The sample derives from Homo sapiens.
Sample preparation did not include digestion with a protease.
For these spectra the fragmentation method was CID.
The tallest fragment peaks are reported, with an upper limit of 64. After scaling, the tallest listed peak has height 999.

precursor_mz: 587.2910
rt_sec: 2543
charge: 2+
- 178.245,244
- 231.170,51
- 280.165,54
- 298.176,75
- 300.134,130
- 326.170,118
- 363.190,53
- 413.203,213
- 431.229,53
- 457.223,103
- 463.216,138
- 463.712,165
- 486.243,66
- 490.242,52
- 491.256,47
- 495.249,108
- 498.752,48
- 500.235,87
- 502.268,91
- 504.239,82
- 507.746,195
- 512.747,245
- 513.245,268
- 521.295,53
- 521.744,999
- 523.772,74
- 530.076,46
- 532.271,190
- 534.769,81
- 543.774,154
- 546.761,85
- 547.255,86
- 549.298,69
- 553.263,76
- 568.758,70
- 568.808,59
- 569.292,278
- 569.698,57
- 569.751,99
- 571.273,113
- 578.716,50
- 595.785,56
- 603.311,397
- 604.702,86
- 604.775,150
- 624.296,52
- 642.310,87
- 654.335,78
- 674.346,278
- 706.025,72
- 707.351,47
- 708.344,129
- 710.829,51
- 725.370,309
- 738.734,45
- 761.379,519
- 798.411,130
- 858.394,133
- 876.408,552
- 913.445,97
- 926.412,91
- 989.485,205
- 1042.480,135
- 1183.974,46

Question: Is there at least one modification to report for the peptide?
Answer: Negative.

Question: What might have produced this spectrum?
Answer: {"SPLDSAARDEL": "near certain, 99%"}

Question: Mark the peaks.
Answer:
532.271  y4
603.311  y5
674.346  y6
761.379  y7
876.408  y8
989.485  y9
495.249  y9^2+
543.774  y10^2+
298.176  b3
413.203  b4
500.235  b5
571.273  b6
642.310  b7
798.411  b8
913.445  b9
457.223  b9^2+
1042.480  b10
521.744  b10^2+
858.394  y8-H2O
486.243  y9-H2O^2+
534.769  y10-H2O^2+
280.165  b3-H2O
553.263  b6-H2O
624.296  b7-H2O
326.170  internal-PLD

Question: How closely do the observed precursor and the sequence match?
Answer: The m/z should be 587.2909 in theory, so the error is +0.1 ppm.

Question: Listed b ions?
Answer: b3, b4, b5, b6, b7, b8, b9 and b10.

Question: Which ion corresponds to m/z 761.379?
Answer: Peak m/z 761.379 -> y7: the last 7 residues (SAARDEL), charge 1+.

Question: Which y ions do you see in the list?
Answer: y4, y5, y6, y7, y8, y9 and y10.